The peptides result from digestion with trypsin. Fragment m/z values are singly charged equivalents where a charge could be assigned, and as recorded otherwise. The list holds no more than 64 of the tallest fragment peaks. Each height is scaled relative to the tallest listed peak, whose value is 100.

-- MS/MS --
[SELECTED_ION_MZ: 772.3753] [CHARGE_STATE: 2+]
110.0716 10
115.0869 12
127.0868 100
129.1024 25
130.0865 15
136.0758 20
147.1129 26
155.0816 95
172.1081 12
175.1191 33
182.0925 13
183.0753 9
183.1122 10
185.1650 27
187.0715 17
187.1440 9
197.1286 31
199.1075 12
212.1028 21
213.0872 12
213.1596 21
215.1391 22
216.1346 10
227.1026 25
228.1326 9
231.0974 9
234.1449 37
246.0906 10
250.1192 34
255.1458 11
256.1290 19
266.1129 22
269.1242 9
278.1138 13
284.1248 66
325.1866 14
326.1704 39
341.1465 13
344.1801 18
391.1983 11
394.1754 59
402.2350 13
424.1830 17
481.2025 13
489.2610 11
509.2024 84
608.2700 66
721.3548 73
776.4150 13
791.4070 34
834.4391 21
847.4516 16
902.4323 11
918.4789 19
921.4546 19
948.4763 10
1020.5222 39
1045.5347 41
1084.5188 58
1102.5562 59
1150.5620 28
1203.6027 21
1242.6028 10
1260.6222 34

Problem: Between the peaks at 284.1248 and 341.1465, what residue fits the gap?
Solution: The step is 57.0217; glycine (G) has residue mass 57.0215 and matches it.

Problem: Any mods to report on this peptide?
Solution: Yes, list carbamidomethylation on C13.

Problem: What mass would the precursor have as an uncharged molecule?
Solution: 1542.736 Da, found by subtracting 1.00728 from the m/z and multiplying the difference by 2.

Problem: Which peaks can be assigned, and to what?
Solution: 147.1129 y1, 234.1449 y2, 394.1754 y3, 509.2024 y4, 608.2700 y5, 721.3548 y6, 834.4391 y7, 948.4763 y8, 1045.5347 y9, 1102.5562 y10, 1203.6027 y11, 1260.6222 y12, 155.0816 b2, 284.1248 b3, 341.1465 b4, 129.1024 y1-H2O, 130.0865 y1-NH3, 216.1346 y2-H2O, 266.1129 b3-H2O, 424.1830 b5-H2O, 481.2025 b6-H2O, 127.0868 a2, 256.1290 a3, 185.1650 internal LV-CO, 187.0715 internal EG, 199.1075 internal PE-CO, 212.1028 internal PN, 213.1596 internal LV, 227.1026 internal PE, 228.1326 internal NI, 269.1242 internal GPN, 325.1866 internal PNI

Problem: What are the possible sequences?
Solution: GPEGTGPNILVDC[+57.0215]SK (confident, 99%)

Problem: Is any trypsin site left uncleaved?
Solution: No, none.

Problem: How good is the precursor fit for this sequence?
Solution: Since the calculated m/z is 772.3747, the error works out to +0.8 ppm.

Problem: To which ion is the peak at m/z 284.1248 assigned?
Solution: That's b3 at m/z 284.1248, in other words the first 3 residues (GPE), charge 1+.